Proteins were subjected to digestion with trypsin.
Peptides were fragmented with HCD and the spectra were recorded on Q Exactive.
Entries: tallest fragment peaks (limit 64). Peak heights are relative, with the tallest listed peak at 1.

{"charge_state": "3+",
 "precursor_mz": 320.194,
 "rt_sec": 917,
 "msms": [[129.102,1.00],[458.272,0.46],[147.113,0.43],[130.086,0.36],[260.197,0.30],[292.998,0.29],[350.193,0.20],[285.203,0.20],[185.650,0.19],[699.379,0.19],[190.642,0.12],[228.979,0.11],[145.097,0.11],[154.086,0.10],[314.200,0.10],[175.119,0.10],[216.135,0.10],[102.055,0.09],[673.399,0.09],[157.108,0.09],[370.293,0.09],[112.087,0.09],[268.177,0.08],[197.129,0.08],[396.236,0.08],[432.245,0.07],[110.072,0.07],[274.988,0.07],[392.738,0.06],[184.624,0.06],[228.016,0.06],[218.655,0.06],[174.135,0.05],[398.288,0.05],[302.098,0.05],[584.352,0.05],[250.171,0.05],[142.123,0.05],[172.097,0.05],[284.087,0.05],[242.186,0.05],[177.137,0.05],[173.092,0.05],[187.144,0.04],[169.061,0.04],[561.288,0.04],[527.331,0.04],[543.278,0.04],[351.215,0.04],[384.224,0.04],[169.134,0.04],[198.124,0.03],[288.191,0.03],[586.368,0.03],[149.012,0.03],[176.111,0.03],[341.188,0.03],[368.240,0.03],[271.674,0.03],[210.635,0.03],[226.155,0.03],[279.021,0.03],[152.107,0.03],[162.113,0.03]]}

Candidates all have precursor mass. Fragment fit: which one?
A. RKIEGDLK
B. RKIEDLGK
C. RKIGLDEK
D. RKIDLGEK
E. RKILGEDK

Pick A, RKIEGDLK. Matched b and y ions stand at 10 for A, 6 for B, 4 for C, 4 for D and 4 for E.

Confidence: 0.99
Annotated peaks: 102.055 is E immonium; 112.087 is R-NH3 immonium; 129.102 is y1-H2O; 130.086 is y1-NH3; 147.113 is y1; 190.642 is b3-H2O^2; 242.186 is y2-H2O; 260.197 is y2; 268.177 is b2-NH3; 284.087 is internal-EGD-H2O; 285.203 is b2; 302.098 is internal-EGD; 341.188 is b6-H2O^2; 350.193 is b6^2; 370.293 is a3; 398.288 is b3; 432.245 is y4; 527.331 is b4; 543.278 is y5-H2O; 561.288 is y5; 584.352 is b5; 699.379 is b6